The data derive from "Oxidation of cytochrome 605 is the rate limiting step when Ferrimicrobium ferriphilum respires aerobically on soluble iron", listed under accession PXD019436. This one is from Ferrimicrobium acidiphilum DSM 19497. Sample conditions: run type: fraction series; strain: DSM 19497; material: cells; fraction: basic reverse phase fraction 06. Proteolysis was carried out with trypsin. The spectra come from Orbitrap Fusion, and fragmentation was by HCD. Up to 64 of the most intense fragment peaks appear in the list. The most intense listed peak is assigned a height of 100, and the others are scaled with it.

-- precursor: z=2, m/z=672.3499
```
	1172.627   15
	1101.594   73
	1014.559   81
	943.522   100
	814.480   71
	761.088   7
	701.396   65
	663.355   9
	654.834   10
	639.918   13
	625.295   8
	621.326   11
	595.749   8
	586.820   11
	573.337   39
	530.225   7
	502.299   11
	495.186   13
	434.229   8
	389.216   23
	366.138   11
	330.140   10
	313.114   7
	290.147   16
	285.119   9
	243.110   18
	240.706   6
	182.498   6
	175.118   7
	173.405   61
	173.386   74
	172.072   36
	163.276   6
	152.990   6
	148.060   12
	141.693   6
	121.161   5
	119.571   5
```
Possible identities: {"GNASAELQALVDR": 0.99}
Mods: none; Formula: C55H94N18O21; Calculated mass: 1342.6841 Da; Error: +0.9 ppm; Explained intensity: 68%; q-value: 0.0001; Protein match: Acetolactate synthase (ilvB1, A0A0D8FW45); Protein's organism: Ferrimicrobium acidiphilum; Residues the ladder does not order: G1-N2
Identified fragments: {"943.522": "y8", "1014.559": "y9", "1101.594": "y10", "814.480": "y7", "701.396": "y6", "573.337": "y5", "172.072": "b2", "389.216": "y3", "243.110": "b3", "290.147": "y2", "1172.627": "y11", "586.820": "y11^2+", "502.299": "y4", "330.140": "b4", "625.295": "b7-18", "530.225": "b6", "313.114": "b4-17", "175.118": "y1"}